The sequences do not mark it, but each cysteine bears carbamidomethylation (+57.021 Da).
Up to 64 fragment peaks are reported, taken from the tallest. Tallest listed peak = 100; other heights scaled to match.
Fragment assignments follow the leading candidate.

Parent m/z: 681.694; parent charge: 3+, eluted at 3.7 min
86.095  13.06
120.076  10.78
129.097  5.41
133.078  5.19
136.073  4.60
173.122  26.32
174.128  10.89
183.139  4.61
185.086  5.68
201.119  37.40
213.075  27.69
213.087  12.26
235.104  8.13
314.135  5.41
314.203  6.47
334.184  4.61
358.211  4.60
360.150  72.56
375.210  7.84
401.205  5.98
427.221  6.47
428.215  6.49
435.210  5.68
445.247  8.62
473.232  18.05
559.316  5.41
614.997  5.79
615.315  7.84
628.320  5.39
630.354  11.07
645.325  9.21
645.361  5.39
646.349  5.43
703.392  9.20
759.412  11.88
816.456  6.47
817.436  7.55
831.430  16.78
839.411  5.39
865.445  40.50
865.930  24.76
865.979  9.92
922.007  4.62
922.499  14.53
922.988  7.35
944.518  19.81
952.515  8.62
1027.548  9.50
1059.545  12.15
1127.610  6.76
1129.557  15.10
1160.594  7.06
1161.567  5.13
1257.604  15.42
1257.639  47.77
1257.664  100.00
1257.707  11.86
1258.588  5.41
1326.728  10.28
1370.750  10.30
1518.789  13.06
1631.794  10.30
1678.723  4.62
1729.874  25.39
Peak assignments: 86.095 (imm(L/I)) | 314.135 (int. PTD) | 314.203 (b3) | 375.210 (y3) | 427.221 (int. IPTD) | 614.997 (y15^3+) | 628.320 (y5-NH3) | 645.361 (y5) | 759.412 (y12^2+) | 831.430 (y6) | 865.445 (y14^2+) | 944.518 (y7) | 1059.545 (y8) | 1160.594 (y9) | 1257.639 (y10) | 1370.750 (y11) | 1729.874 (y14)
Candidate: SILPDFIPTDLWNRPMK, 0.99
Elemental formula: C95H147N23O25S; Theoretical neutral mass: 2042.0659 Da; Intensity explained: 28%; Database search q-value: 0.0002; Protein match: Bifunctional DNA-directed RNA polymerase subunit beta-beta' (rpoBC, O25806); Species: Helicobacter pylori; Order not shown by the fragments: S1-I2, P4-D5, N13-R14, P15-K17

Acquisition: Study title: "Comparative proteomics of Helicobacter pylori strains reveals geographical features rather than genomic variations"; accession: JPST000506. The study profiles the whole proteomes of 7 Helicobacter pylori strains by LC-MS/MS. It searches the data against a non-redundant tryptic peptide database built from 52 sequenced H. pylori genomes, so that strains without a sequenced genome can also be analysed. Strains are clustered by proteome profile and compared with genome-based clustering, and phosphorylation sites are identified. Conditions of this sample: organism: Helicobacter pylori. The enzyme used for digestion was trypsin.